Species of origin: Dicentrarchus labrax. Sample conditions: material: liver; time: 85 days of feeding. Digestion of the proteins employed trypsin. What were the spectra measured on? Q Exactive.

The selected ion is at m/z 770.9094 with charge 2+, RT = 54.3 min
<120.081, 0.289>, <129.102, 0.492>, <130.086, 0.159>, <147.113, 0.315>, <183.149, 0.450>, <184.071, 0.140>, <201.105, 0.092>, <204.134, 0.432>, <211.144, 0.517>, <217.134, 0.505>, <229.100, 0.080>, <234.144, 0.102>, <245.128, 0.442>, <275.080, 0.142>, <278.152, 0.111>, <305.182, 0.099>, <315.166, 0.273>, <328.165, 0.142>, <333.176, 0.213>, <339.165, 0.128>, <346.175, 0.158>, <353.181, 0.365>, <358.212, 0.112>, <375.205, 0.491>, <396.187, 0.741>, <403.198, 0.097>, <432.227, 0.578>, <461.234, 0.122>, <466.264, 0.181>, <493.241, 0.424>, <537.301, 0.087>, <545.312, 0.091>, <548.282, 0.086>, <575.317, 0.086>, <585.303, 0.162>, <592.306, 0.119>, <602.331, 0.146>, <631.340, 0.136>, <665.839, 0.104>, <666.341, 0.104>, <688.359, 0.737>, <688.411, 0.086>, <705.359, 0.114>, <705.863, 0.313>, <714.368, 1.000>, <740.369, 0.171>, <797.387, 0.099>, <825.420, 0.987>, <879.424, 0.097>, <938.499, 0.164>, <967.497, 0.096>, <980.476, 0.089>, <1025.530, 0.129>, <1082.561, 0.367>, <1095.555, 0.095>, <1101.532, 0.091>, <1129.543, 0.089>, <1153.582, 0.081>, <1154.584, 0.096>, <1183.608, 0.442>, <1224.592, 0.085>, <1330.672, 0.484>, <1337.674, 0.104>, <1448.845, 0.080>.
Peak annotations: 147.113 = y1 +K, 204.134 = y2 +G, 333.176 = y3 +E, 461.234 = y4 +Q, 631.340 = y6 +GL, 688.359 = y7 +G, 825.420 = y8 +H, 938.499 = y9 +I, 1025.530 = y10 +S, 1082.561 = y11 +G, 1183.608 = y12 +T, 592.306 = y12++, 1330.672 = y13 +F, 665.839 = y13++, 714.368 = y14++ +P, 211.144 = b2 +IP, 358.212 = b3 +F, 967.497 = b10, 1337.674 = b13 +LQE, 129.102 = y1-H2O, 130.086 = y1-NH3, 315.166 = y3-H2O, 705.359 = y14-H2O++, 585.303 = b6-H2O, 183.149 = a2, 217.134 = PF-CO internal, 245.128 = PF internal, 328.165 = PFT-H2O internal, 346.175 = PFT internal, 403.198 = PFTG internal, 120.081 = imm(F), 666.341 = y13++ 13C
Hits:
- IPFTGSIHGGLQEGK | 99%
Mass error: -0.2 ppm
Intensity explained: 64%
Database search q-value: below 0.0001
Protein: Galectin (LOC127362363, A0A8C4DDN3)
Location: 14-28